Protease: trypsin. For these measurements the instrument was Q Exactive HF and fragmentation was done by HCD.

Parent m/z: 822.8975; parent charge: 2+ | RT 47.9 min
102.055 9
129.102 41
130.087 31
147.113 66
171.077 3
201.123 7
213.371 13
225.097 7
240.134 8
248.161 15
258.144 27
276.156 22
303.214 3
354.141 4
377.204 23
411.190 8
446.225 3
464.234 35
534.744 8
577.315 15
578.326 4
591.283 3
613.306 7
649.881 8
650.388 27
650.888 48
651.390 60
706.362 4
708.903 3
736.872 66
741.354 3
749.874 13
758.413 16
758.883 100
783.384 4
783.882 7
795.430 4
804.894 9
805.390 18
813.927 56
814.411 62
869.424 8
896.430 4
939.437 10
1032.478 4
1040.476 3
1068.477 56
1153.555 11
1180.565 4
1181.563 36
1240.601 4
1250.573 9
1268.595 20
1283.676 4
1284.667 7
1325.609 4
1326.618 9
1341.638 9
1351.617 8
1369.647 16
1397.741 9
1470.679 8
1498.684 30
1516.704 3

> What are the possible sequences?
GDGNIRYYEISTEK 0.99

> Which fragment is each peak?
Imm-E 102.055 | y1-H2O 129.102 | y1-NH3 130.087 | y1 147.113 | internal IS 201.123 | y2-H2O 258.144 | y2 276.156 | y3 377.204 | y4-H2O 446.225 | y4 464.234 | b9++ 534.744 | y5 577.315 | b10++ 591.283 | b6 613.306 | y6 706.362 | y12++ 736.872 | y7 869.424 | b8 939.437 | y8 1032.478 | a9 1040.476 | b9 1068.477 | b10 1181.563 | a11 1240.601 | b11-H2O 1250.573 | b11 1268.595 | y10-H2O 1283.676 | a12 1341.638 | b12-H2O 1351.617 | b12 1369.647 | a13 1470.679 | b13 1498.684

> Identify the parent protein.
Coronin-2B (Coro2b, Q8BH44), residues 291 to 304.

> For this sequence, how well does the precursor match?
The theoretical m/z is 822.8968, which gives an error of +0.8 ppm.